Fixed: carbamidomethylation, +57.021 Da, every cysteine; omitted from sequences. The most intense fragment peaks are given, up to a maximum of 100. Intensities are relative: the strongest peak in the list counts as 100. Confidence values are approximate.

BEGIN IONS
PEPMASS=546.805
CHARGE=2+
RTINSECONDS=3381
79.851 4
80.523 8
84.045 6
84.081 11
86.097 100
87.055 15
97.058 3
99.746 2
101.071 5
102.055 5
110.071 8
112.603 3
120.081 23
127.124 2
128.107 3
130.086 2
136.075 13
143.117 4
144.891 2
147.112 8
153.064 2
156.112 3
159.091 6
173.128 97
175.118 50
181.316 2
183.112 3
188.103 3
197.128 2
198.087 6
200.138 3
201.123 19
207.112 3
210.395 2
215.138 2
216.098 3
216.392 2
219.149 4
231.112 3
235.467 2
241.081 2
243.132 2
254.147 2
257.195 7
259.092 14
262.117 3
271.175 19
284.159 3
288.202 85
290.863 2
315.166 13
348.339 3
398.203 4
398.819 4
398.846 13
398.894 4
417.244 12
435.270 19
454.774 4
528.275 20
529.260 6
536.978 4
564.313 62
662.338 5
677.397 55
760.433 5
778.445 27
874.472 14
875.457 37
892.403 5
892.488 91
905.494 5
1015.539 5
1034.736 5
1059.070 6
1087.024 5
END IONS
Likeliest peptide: SLNTIEFLR
Chance of being right: 99%
Modified residues: none; Backbone bonds with an ion: 7 of 8; Observed mass: 1091.595 Da
Peak labels:
ion	m/z
Imm-E-H2O	84.045
Imm-L/I	86.097
Imm-N	87.055
Imm-E	102.055
Imm-F	120.081
a2	173.128
y1	175.118
b2-H2O	183.112
NT-CO internal	188.103
TI-H2O internal	197.128
NT-H2O internal	198.087
b2	201.123
TI internal	215.138
NT internal	216.098
IE internal	243.132
y2-NH3	271.175
y2	288.202
b3	315.166
b4-H2O	398.203
y3	435.270
y4	564.313
y5	677.397
y6-H2O	760.433
y6	778.445
y7-H2O	874.472
y7-NH3	875.457
y7	892.488

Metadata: Sample from Schistosoma mansoni. Experimental condition: material: esophageal fragment of adult worm; time: adult, 45 days after mouse infection. Digestion enzyme: trypsin. The peptides were measured on Q Exactive HF.